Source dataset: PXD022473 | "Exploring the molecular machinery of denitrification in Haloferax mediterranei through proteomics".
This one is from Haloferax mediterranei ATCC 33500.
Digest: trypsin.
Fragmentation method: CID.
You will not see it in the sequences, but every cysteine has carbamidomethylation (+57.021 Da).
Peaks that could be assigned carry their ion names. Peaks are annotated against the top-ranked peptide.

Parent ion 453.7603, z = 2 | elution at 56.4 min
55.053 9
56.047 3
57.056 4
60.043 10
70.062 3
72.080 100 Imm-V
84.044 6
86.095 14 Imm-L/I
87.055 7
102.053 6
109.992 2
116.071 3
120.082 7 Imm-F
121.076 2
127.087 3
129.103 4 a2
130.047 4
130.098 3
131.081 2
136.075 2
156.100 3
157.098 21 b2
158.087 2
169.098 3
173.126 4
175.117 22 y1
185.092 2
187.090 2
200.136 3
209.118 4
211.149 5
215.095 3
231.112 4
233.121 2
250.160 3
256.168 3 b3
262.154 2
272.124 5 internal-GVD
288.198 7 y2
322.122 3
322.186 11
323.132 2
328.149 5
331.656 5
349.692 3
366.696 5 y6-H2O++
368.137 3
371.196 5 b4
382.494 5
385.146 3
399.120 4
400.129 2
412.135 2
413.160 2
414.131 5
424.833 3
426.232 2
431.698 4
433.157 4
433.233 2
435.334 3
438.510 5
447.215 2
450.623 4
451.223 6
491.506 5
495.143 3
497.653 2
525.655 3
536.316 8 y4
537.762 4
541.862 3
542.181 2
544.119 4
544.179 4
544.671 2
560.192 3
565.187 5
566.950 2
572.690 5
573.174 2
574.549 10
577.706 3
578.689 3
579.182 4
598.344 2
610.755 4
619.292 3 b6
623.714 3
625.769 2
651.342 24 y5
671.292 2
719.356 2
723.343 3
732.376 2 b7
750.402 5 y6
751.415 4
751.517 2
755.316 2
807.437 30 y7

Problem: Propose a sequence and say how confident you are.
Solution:
1) VGVDTFIR	99%

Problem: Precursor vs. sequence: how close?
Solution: Using the theoretical m/z of 453.7558, one obtains an error of +9.9 ppm.

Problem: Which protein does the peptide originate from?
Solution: Nucleoside phosphorylase (udp, I3R534), residues 88 to 95.